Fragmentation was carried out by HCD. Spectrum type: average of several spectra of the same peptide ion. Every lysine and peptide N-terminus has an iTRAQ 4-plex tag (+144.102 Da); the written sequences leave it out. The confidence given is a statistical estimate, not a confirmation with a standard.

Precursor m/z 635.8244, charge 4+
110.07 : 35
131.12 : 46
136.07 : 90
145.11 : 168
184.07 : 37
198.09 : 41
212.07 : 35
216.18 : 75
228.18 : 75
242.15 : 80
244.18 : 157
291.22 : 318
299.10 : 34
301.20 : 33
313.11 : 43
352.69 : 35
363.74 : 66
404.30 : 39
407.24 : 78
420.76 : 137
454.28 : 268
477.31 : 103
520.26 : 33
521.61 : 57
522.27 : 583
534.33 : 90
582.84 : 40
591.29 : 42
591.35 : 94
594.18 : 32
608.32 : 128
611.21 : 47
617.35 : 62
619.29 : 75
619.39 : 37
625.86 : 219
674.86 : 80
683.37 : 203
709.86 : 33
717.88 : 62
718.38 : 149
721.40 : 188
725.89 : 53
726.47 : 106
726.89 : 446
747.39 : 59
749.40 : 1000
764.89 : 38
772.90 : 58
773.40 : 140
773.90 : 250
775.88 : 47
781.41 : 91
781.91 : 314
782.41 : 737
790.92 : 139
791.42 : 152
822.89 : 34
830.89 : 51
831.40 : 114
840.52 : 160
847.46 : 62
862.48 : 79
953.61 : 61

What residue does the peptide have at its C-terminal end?
Lysine [K].

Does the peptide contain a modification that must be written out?
Yes, phosphorylation on S10.

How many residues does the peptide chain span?
It contains 17 residues.

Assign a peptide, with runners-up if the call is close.
1. VYDNIIQSDS[+79.9663]NNLNKYK, probability 95%

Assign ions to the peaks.
b5 = 749.40 | b3 = 522.27 | y10-H3PO4++ = 726.89 | y1 = 291.22 | y2 = 454.28 | y8-H3PO4++ = 625.86 | y9-H3PO4++ = 683.37 | a5 = 721.40 | cleaved tag = 145.11 | y4 = 840.52 | b1 = 244.18 | y11-H3PO4++ isotope = 791.42 | y11-H3PO4++ = 790.92 | y4++ = 420.76 | y11-NH3++ = 831.40 | y3 = 726.47 | y5++ = 477.31 | y7++ = 591.35 | imm(Y) = 136.07 | y6++ = 534.33 | int(IQ) = 242.15 | b6 = 862.48 | b2 = 407.24 | b4-NH3 = 619.29 | a1 = 216.18 | y3++ = 363.74 | y12-H3PO4++ = 847.46 | y5 = 953.61 | y10++ = 775.88 | y7-NH3++ = 582.84

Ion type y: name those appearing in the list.
y1, y2, y3, y4, y5, y6, y7 and y10.